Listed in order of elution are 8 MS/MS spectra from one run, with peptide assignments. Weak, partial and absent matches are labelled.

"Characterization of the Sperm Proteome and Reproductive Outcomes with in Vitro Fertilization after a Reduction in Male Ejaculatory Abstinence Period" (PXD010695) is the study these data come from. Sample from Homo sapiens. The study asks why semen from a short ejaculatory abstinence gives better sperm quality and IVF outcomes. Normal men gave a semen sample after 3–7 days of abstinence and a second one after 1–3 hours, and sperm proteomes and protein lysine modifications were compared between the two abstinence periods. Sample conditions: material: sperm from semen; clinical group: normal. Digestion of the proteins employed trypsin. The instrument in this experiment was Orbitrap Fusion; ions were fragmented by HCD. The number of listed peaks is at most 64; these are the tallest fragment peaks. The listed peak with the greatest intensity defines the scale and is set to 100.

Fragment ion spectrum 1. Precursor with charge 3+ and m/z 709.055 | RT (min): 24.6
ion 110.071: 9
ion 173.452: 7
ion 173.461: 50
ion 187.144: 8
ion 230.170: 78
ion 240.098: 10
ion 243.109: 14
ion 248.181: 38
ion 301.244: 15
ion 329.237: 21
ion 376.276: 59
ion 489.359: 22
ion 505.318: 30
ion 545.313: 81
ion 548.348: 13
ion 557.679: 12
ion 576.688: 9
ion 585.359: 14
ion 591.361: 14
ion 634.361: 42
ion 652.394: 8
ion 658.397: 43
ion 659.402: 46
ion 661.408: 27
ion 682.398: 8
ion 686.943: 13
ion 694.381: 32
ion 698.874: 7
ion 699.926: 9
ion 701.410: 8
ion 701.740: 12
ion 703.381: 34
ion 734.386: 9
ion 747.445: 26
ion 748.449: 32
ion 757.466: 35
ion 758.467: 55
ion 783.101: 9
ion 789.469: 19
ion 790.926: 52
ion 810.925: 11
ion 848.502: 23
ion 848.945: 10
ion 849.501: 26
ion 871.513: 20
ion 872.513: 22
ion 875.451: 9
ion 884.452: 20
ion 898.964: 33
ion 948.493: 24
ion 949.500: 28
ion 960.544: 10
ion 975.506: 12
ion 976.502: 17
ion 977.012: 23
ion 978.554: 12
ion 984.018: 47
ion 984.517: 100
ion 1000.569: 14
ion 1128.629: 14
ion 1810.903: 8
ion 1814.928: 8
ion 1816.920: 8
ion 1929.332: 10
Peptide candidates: unidentified

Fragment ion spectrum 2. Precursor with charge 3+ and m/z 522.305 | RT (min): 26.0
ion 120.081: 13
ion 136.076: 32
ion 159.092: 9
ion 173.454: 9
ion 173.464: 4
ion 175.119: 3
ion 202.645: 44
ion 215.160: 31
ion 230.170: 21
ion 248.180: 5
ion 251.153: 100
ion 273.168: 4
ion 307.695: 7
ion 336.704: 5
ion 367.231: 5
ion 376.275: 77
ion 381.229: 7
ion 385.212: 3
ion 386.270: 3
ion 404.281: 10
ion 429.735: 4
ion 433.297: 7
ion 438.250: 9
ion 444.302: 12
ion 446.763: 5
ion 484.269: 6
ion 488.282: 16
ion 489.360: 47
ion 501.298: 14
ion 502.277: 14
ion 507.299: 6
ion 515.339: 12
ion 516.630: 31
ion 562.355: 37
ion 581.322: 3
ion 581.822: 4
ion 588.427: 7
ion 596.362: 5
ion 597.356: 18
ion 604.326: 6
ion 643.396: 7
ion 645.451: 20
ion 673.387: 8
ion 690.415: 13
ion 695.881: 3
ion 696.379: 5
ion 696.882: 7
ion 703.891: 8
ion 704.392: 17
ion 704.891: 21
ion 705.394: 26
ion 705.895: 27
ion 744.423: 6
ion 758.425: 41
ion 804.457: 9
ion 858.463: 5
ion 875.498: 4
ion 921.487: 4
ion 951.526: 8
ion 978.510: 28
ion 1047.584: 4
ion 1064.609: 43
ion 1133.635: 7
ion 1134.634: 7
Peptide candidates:
1. [+229.1629]-RN[+0.9840]LFNQWK[+229.1629]	99%
PTMs: a TMT 6/10/11-plex tag on the N-terminus, deamidation on N2 and a TMT 6/10/11-plex tag on K8
Formula: C67[13C]8H115N17[15N]2O17
Organism: Homo sapiens
Peaks accounted for: 120.081: F immonium, 159.092: W immonium, 230.170: whole tag, 251.153: b2(2+), 273.168: y2-17(2+), 307.695: b3(2+), 376.275: y1, 381.229: b4(2+), 386.270: b1, 429.735: b5-17(2+), 438.250: b5(2+), 484.269: b2-17, 501.298: b2, 502.277: b6(2+), 516.630: precursor-17(3+), 562.355: y2, 597.356: b3-17, 673.387: y3-17, 690.415: y3, 744.423: b4-17, 804.457: y4, 858.463: b5-17, 875.498: b5, 951.526: y5, 1047.584: y6-17, 1064.609: y6

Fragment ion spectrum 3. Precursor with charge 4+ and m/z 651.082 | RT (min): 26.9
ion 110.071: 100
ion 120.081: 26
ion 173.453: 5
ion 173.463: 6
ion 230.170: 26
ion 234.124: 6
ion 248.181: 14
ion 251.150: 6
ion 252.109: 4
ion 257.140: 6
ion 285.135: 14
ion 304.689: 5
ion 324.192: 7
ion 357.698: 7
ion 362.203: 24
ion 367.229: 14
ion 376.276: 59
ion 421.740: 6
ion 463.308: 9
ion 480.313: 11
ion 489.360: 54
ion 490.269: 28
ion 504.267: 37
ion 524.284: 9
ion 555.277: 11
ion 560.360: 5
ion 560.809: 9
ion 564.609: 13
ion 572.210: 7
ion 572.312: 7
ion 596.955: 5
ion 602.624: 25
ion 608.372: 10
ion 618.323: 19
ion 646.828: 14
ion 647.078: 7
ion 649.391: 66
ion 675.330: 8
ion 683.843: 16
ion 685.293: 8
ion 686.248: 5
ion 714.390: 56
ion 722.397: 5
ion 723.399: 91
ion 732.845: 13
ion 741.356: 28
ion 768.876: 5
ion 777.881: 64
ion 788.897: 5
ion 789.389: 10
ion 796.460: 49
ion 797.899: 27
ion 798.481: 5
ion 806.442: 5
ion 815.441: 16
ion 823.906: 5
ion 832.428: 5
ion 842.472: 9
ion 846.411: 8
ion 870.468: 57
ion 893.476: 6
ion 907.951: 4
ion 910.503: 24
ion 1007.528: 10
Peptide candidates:
1. [+229.1629]-HLQDFHLN[+0.9840]GFDHNFC[+57.0215]LK[+229.1629]	99%
PTMs: a TMT 6/10/11-plex tag on the N-terminus, deamidation on N8, carbamidomethylation on C15 and a TMT 6/10/11-plex tag on K17
Formula: C113[13C]8H175N29[15N]2O31S
Organism: Homo sapiens
Peaks accounted for: 110.071: H immonium, 120.081: F immonium, 230.170: whole tag, 251.150: HL internal, 252.109: HN internal, 257.140: FH-28 internal, 285.135: FH internal, 304.689: b3(2+), 362.203: b4(2+), 367.229: b1, 376.276: y1, 480.313: b2, 489.360: y2, 504.267: b6(2+), 524.284: y6(2+), 560.809: b7(2+), 564.609: b12(3+), 602.624: b13(3+), 608.372: b3, 618.323: b8(2+), 646.828: b9(2+), 649.391: y3, 675.330: y9-17(2+), 683.843: y9(2+), 723.399: b4, 732.845: y10-17(2+), 741.356: y10(2+), 768.876: b11-18(2+), 777.881: b11(2+), 788.897: y11-18(2+), 789.389: y11-17(2+), 796.460: y4, 797.899: y11(2+), 842.472: a5, 846.411: b12(2+), 870.468: b5, 893.476: y5-17, 910.503: y5, 1007.528: b6

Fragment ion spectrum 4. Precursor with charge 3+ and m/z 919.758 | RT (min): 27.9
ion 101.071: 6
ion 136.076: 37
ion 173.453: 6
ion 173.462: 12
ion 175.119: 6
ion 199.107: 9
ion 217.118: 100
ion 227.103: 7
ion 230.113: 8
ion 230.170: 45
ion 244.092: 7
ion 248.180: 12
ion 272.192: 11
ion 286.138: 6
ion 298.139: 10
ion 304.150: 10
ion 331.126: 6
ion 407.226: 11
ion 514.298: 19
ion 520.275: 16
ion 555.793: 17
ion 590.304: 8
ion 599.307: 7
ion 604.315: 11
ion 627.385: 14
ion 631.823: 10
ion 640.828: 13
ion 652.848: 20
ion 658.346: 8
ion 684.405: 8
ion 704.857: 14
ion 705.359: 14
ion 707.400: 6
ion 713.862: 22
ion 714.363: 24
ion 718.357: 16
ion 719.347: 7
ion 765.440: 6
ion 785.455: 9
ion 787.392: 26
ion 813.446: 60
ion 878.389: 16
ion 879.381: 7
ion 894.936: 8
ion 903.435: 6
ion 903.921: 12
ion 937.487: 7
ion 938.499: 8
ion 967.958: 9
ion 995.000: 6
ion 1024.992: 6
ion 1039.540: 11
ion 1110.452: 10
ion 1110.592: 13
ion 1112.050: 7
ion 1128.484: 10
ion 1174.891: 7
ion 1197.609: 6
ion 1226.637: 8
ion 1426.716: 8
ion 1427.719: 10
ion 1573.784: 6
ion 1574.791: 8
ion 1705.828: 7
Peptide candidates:
1. [+229.1629]-FHLGEPEASTQFMTQNYQDSPT	99%
PTMs: a TMT 6/10/11-plex tag on the N-terminus
Formula: C118[13C]4H178N29[15N]O41S
Organism: Homo sapiens
Specificity: one end was not made by the enzyme
Peaks accounted for: 101.071: Q immonium, 136.076: Y immonium, 199.107: y2-18, 217.118: y2, 227.103: EP internal, 230.113: TQ internal, 230.170: whole tag, 244.092: QD internal, 286.138: y3-18, 298.139: PEA internal, 304.150: y3, 331.126: QDS internal, 407.226: b5(2+), 514.298: b2, 520.275: b7(2+), 555.793: b8(2+), 590.304: b9-18(2+), 599.307: b9(2+), 627.385: b3, 640.828: b10-18(2+), 684.405: b4, 704.857: b11-18(2+), 705.359: b11-18(2+) isotope, 713.862: b11(2+), 714.363: b11(2+) isotope, 785.455: a5, 787.392: b12(2+), 813.446: b5, 903.435: b14(2+), 1039.540: b7, 1197.609: b9, 1426.716: b11, 1427.719: b11 isotope, 1573.784: b12, 1574.791: b12 isotope

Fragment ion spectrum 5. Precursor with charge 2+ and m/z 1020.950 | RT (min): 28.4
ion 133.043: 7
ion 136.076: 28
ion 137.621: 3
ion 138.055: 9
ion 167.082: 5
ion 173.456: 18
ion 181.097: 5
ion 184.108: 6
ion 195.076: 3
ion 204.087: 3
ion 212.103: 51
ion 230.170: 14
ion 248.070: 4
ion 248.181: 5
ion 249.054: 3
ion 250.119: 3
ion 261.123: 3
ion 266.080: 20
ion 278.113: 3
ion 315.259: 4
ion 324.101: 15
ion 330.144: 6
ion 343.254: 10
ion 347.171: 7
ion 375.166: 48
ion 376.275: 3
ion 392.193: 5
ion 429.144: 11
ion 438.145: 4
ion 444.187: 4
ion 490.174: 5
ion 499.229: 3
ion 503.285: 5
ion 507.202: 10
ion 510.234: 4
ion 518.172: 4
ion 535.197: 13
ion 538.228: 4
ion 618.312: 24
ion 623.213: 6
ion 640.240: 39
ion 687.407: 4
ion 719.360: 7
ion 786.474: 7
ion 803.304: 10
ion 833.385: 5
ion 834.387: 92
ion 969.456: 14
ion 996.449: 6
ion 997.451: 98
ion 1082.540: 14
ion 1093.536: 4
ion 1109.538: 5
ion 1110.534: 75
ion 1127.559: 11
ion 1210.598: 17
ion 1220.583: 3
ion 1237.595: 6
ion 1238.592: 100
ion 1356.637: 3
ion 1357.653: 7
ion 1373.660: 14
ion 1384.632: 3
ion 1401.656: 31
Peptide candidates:
1. [+229.1629]-IC[+57.0215]DTDYIQYPNYC[+57.0215]S	99%
PTMs: a TMT 6/10/11-plex tag on the N-terminus, carbamidomethylation on C2 and carbamidomethylation on C13
Formula: C86[13C]4H130N19[15N]O30S2
Organism: Homo sapiens
Specificity: one end was not made by the enzyme
Peaks accounted for: 133.043: C(cam) immonium, 136.076: Y immonium, 184.108: PN-28 internal, 212.103: PN internal, 230.170: whole tag, 248.070: y2-18, 250.119: NY-28 internal, 261.123: YP internal, 266.080: y2, 278.113: NY internal, 315.259: a1, 324.101: YC[+57.0215] internal, 343.254: b1, 375.166: YPN internal, 429.144: y3, 438.145: NYC[+57.0215] internal, 503.285: b2, 535.197: PNYC[+57.0215] internal, 538.228: YPNY internal, 618.312: b3, 623.213: y5-17, 640.240: y5, 719.360: b4, 803.304: y6, 834.387: b5, 969.456: a6, 997.451: b6, 1082.540: a7, 1110.534: b7, 1210.598: a8, 1220.583: b8-18, 1238.592: b8, 1373.660: a9, 1384.632: b9-17, 1401.656: b9

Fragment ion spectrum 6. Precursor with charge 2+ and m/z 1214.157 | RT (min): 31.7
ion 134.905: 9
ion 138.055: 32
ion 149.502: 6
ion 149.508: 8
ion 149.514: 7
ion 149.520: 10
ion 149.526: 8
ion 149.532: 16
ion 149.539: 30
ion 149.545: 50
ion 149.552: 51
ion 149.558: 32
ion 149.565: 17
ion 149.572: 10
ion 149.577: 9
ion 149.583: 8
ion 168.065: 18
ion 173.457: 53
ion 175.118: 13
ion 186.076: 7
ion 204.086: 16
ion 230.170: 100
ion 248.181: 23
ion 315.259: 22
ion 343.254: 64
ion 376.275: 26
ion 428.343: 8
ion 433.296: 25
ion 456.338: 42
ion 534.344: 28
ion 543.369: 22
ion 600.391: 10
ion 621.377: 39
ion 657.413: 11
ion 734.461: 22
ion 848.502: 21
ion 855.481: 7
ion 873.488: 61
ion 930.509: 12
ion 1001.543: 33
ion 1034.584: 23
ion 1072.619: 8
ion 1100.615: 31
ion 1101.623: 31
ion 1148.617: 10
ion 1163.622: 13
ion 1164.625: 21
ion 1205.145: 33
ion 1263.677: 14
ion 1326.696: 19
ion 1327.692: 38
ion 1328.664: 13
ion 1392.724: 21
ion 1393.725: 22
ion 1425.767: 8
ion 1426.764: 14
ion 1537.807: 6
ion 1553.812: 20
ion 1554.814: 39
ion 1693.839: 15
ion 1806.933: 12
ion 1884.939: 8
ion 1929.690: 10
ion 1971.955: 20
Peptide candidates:
1. [+229.1629]-LISGGTDGAVYEWNLSTGK[+229.1629] as its M+1 isotope	99%
PTMs: a TMT 6/10/11-plex tag on the N-terminus and a TMT 6/10/11-plex tag on K19
Formula: C103[13C]8H174N24[15N]2O34
Organism: Homo sapiens
Peaks accounted for: 230.170: whole tag, 315.259: a1, 343.254: b1, 376.275: y1, 428.343: a2, 433.296: y2, 456.338: b2, 534.344: y3, 543.369: b3, 600.391: b4, 621.377: y4, 657.413: b5, 734.461: y5, 848.502: y6, 855.481: b7-18, 873.488: b7, 930.509: b8, 1001.543: b9, 1034.584: y7, 1072.619: a10, 1100.615: b10, 1101.623: b10 isotope, 1163.622: y8, 1164.625: y8 isotope, 1205.145: precursor-17(2+), 1263.677: b11, 1326.696: y9, 1327.692: y9 isotope, 1392.724: b12, 1393.725: b12 isotope, 1425.767: y10, 1426.764: y10 isotope, 1553.812: y12, 1554.814: y12 isotope

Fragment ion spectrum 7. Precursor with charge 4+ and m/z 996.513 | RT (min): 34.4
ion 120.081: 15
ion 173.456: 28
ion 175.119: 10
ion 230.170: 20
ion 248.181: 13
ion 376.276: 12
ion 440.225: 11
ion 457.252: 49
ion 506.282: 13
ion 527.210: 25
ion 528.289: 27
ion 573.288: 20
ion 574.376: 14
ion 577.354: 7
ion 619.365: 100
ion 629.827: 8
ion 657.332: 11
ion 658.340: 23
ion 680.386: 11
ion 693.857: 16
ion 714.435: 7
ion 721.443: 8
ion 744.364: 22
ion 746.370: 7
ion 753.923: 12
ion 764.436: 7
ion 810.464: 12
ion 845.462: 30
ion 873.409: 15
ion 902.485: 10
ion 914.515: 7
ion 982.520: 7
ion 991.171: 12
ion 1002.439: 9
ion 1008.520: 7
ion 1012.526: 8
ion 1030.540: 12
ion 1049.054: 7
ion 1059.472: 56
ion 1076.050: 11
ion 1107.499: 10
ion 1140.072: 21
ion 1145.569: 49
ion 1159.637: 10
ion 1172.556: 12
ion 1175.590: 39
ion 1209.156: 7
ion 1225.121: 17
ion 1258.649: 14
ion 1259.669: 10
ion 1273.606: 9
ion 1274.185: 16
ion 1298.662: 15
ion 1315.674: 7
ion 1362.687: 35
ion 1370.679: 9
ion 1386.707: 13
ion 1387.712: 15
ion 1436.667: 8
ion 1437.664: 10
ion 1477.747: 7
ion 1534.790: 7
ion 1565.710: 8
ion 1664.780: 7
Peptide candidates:
1. [+229.1629]-EFLPEGQDIGAFVAEQK[+229.1629]VEYTLGEESEAPGQR as its M+1 isotope	99%
PTMs: a TMT 6/10/11-plex tag on the N-terminus and a TMT 6/10/11-plex tag on K17
Formula: C171[13C]8H275N41[15N]2O59
Organism: Homo sapiens
Peaks accounted for: 120.081: F immonium, 175.119: y1, 230.170: whole tag, 440.225: y4-17, 457.252: y4, 506.282: b2, 527.210: PEGQD internal, 528.289: y5, 619.365: b3, 657.332: y6, 658.340: y6 isotope, 714.435: EQK[+229.1629]V internal, 744.364: y7, 845.462: b5, 873.409: y8, 902.485: b6, 1012.526: b7-18, 1030.540: b7, 1059.472: y10, 1140.072: y18(2+), 1145.569: b8, 1172.556: y11, 1175.590: y19(2+), 1209.156: b18(2+), 1225.121: y20(2+), 1258.649: b9, 1273.606: y12, 1298.662: y21(2+), 1315.674: b10, 1362.687: y23(2+), 1386.707: b11, 1387.712: b11 isotope, 1436.667: y13, 1437.664: y13 isotope, 1565.710: y14, 1664.780: y15

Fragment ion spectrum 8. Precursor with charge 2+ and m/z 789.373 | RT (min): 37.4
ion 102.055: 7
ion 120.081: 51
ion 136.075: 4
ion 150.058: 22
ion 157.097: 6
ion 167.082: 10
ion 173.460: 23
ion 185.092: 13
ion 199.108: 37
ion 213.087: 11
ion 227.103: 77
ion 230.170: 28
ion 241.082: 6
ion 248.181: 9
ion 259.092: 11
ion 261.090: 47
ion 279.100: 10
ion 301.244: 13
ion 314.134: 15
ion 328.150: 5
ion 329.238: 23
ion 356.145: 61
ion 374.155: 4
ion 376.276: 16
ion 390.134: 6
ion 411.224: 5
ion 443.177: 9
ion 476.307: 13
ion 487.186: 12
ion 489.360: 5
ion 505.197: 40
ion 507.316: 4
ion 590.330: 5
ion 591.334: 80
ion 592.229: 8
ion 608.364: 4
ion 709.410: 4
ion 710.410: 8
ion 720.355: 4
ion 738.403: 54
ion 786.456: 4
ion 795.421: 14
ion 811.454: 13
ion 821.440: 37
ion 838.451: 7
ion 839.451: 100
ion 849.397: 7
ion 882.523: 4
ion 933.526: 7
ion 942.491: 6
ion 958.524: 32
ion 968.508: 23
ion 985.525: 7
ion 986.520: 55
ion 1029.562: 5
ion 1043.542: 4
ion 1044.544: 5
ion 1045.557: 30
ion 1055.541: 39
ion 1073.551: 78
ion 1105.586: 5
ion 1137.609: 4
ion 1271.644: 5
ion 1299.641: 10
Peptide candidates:
1. [+229.1629]-VFDFTFSPEEM	99%
PTMs: a TMT 6/10/11-plex tag on the N-terminus
Formula: C71[13C]4H105N12[15N]O22S
Organism: Homo sapiens
Specificity: one end was not made by the enzyme
Peaks accounted for: 102.055: E immonium, 120.081: F immonium, 150.058: y1, 157.097: SP-28 internal, 167.082: SP-18 internal, 185.092: SP internal, 199.108: PE-28 internal, 227.103: PE internal, 230.170: whole tag, 241.082: EE-18 internal, 259.092: EE internal, 261.090: y2-18, 279.100: y2, 301.244: a1, 314.134: SPE internal, 329.238: b1, 356.145: PEE internal, 390.134: y3-18, 443.177: SPEE internal, 476.307: b2, 487.186: y4-18, 505.197: y4, 591.334: b3, 592.229: y5, 710.410: a4, 738.403: b4, 811.454: a5, 821.440: b5-18, 839.451: b5, 958.524: a6, 968.508: b6-18, 986.520: b6, 1045.557: a7, 1055.541: b7-18, 1073.551: b7, 1271.644: a9, 1299.641: b9